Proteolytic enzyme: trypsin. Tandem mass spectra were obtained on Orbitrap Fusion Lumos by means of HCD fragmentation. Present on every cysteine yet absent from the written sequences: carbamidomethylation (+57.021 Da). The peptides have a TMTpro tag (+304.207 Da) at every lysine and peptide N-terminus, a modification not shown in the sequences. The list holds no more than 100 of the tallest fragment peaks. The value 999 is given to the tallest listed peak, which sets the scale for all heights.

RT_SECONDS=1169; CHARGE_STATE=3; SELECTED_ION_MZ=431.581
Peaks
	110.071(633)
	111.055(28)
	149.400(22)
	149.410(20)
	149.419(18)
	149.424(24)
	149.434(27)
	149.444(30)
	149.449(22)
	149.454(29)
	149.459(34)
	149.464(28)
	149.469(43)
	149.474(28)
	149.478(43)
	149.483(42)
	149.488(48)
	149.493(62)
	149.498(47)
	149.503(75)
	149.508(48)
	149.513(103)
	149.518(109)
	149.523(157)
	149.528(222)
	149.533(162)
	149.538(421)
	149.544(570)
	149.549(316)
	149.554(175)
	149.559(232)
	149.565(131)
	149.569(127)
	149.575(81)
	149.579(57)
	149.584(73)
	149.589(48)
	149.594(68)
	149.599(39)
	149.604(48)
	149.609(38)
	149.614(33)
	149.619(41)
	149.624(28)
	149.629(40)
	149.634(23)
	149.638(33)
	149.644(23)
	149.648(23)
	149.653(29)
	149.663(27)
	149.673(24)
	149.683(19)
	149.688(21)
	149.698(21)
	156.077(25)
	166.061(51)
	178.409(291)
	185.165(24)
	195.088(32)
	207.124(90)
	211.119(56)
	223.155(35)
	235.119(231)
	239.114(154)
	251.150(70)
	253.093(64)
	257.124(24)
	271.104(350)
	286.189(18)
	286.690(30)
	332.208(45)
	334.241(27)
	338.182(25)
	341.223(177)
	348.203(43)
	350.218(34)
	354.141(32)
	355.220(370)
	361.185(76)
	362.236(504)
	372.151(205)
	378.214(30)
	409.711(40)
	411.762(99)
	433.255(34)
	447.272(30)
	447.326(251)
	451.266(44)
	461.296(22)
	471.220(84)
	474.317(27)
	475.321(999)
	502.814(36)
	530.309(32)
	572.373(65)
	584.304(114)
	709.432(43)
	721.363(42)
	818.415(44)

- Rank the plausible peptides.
  1. GIPHLVTHD: 0.99

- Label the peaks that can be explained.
  imm(H) 110.071, int PH-CO 207.124, int TH-CO 211.119, int HL-CO 223.155, int PH 235.119, int TH 239.114, int HL 251.150, y2-H2O+ 253.093, y2+ 271.104, a1+ 334.241, int VTH 338.182, int IPH 348.203, int HLV 350.218, y3-H2O+ 354.141, b4++ 355.220, y6++ 361.185, b1+ 362.236, y3+ 372.151, y7++ 409.711, b5++ 411.762, int PHLV 447.272, a2+ 447.326, int HLVT 451.266, b6++ 461.296, y4+ 471.220, b2+ 475.321, b7-H2O++ 502.814, b3+ 572.373, y5+ 584.304, b4+ 709.432, y6+ 721.363, y7+ 818.415

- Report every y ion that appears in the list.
  y2, y3, y4, y5, y6 and y7.

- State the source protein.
  Small ribosomal subunit protein eS4, X isoform (RPS4X, P62701), residues 135 to 143 (shared; other genes: 2).

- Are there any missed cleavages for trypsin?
  None.